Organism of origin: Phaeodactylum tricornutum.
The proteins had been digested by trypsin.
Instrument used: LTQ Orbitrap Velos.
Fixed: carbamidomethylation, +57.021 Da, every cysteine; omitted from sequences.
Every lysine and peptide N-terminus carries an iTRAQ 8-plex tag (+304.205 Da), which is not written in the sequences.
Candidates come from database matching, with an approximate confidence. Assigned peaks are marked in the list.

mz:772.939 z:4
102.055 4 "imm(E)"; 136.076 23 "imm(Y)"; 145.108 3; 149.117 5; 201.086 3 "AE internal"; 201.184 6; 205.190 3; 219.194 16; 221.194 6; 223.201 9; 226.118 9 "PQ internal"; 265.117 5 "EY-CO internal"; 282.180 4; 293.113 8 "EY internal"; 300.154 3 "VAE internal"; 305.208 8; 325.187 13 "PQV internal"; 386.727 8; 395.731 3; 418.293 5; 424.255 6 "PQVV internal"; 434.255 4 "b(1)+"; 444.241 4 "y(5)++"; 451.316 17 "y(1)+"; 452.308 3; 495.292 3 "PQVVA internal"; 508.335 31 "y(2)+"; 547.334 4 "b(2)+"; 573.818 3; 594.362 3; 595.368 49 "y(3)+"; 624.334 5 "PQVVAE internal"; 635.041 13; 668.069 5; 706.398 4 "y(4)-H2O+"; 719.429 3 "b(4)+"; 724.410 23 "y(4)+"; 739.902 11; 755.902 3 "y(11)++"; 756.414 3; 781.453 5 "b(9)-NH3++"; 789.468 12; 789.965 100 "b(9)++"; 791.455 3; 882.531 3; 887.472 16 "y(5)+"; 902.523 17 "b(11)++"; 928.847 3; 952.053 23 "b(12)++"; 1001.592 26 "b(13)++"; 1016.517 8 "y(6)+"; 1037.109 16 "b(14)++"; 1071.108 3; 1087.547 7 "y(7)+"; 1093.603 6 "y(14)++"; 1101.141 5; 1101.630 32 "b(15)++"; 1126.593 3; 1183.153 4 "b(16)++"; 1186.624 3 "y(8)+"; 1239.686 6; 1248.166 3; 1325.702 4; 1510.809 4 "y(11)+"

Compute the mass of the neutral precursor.
With 1.00728 as the proton mass, (m/z − 1.00728) × 4 = 3087.727 Da.

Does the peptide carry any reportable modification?
No, there is none to report.

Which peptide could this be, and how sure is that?
ELATAINEKPQVVAEYESGK
Certainty: near certain, 99%

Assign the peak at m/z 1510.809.
m/z 1510.809 is due to y(11)+, that is, the last 11 residues (PQVVAEYESGK), charge 1+.

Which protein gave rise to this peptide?
HTH cro/C1-type domain-containing protein (PHATRDRAFT_14374, B7G4K1), residues 66 to 85.

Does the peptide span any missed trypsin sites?
No missed cleavages.

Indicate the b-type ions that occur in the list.
b1, b2, b4, b9, b11, b12, b13, b14, b15 and b16.